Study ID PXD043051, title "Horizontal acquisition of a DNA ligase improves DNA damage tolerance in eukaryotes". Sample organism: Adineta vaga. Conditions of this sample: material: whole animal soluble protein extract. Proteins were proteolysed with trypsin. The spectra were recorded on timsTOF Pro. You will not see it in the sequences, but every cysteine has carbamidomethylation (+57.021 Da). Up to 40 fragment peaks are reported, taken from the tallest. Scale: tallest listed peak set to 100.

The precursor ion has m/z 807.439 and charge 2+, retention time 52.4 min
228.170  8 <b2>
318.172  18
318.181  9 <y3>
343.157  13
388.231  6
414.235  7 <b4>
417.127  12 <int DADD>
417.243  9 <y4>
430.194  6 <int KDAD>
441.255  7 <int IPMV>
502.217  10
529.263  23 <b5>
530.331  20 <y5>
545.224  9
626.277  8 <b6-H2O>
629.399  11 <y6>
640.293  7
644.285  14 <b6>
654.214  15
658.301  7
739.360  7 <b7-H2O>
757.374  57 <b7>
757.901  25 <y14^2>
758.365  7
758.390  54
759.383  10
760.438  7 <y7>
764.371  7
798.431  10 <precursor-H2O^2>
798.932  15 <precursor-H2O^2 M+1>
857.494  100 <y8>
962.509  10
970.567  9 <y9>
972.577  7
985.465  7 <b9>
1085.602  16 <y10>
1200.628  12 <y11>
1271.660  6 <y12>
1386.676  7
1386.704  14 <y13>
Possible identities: {"VKDADDIPMVLVGNK": "very strong, 99%"}
Molecular formula: C70H120N18O23S
Intensity explained: 69%
Bond coverage: 12 of 14
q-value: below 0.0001